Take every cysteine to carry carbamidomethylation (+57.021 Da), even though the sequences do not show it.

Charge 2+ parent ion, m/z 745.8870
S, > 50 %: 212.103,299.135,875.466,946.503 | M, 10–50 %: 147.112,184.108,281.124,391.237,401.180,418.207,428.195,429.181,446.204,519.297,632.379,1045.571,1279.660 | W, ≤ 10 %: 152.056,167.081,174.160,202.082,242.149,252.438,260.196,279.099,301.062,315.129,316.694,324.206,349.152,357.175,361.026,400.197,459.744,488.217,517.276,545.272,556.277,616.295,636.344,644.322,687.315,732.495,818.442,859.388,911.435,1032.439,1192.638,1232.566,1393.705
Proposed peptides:
#1 PNSFVAGADIQMIK (99%)
Modifications: none
Formula: C66H107N17O20S
Mass error: -0.3 ppm
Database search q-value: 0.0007
Organism: Caenorhabditis elegans
Neutral mass: 1489.759 Da
Matched peaks:
m/z 946.50: y9
m/z 212.10: b2
m/z 875.47: y8
m/z 299.14: b3
m/z 1045.57: y10
m/z 1279.66: y12
m/z 446.20: b4
m/z 632.38: y5
m/z 147.11: y1
m/z 418.21: a4
m/z 281.12: b3-H2O
m/z 519.30: y4
m/z 428.20: b4-H2O
m/z 391.24: y3
m/z 184.11: a2
m/z 429.18: b4-NH3
m/z 1192.64: y11
m/z 260.20: y2
m/z 545.27: b5
m/z 859.39: b9
m/z 357.18: int. DIQ
m/z 202.08: int. NS
m/z 517.28: a5
m/z 349.15: int. NSF
m/z 315.13: int. AGAD
m/z 818.44: y7
m/z 488.22: int. DIQM
m/z 242.15: int. IQ
m/z 1393.71: y13

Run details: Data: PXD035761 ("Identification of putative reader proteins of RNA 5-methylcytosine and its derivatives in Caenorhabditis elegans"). Sample: Caenorhabditis elegans. Experimental condition: material: whole worm lysate, RNA bait pulldown; time: gravid adult; medium: NGM plates with E. coli HB101. The protease here was trypsin. The instrument used was Q Exactive. These are deconvoluted peaks, so an ion of higher charge, the precursor included, can appear at its 1+ m/z.